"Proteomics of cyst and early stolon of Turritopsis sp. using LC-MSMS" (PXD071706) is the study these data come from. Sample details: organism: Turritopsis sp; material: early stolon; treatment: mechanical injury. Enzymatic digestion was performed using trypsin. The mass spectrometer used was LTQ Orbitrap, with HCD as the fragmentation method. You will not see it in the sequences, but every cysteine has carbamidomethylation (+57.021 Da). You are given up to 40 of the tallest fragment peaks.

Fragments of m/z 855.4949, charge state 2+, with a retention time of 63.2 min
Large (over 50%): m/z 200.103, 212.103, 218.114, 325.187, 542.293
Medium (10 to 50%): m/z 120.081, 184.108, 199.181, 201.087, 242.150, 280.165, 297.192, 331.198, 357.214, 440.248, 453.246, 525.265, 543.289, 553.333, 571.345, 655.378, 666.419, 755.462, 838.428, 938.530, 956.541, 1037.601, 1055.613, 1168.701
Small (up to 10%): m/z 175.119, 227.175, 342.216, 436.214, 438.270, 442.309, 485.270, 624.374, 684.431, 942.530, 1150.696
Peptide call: LLSGVTIASGGVLPNIQA 99%
Elemental formula: C76H132N20O24 | Monoisotopic mass: 1708.9723 Da | Precursor mass error: +1.7 ppm | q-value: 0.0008 | Stretches of unproven order: S3-T6, S9-G11, P14-N15, Q17-A18
Explained peaks:
- 184.108: PN-28 internal
- 199.181: a2
- 200.103: y2-18
- 201.087: y2-17
- 212.103: PN internal
- 218.114: y2
- 227.175: b2
- 242.150: IQ internal
- 325.187: LPN internal
- 331.198: y3
- 357.214: LSGV internal
- 438.270: LPNI internal
- 453.246: PNIQ internal
- 525.265: y5-17
- 542.293: y5
- 553.333: b6-18
- 571.345: b6
- 655.378: y6
- 666.419: b7-18
- 684.431: b7
- 755.462: b8
- 938.530: b11-18
- 956.541: b11
- 1037.601: b12-18
- 1055.613: b12
- 1150.696: b13-18
- 1168.701: b13